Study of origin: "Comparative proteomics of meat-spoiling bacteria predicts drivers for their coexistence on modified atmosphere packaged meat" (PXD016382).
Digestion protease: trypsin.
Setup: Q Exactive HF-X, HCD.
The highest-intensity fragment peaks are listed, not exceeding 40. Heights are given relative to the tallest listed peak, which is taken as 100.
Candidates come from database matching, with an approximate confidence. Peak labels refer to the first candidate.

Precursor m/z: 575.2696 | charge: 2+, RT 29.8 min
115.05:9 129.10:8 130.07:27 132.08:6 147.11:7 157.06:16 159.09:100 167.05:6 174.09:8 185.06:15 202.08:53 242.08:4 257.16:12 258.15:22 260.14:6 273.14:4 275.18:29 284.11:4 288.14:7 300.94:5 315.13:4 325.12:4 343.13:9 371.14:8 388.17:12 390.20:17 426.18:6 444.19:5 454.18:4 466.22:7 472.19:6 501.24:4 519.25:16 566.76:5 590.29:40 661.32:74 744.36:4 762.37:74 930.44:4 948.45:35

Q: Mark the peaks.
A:
- 129.10: y1-H2O
- 147.11: y1
- 159.09: Imm-W
- 174.09: a2
- 185.06: b2-NH3
- 202.08: b2
- 257.16: y2-H2O
- 258.15: y2-NH3
- 260.14: WT-CO internal
- 275.18: y2
- 288.14: WT internal
- 371.14: b3-NH3
- 388.17: b3
- 390.20: y3
- 466.22: y8-NH3++
- 472.19: b4-NH3
- 501.24: y4-H2O
- 519.25: y4
- 566.76: precursor-NH3++
- 590.29: y5
- 661.32: y6
- 744.36: y7-H2O
- 762.37: y7
- 930.44: y8-H2O
- 948.45: y8

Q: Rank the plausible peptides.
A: SNWTAAEDQK, probability 99%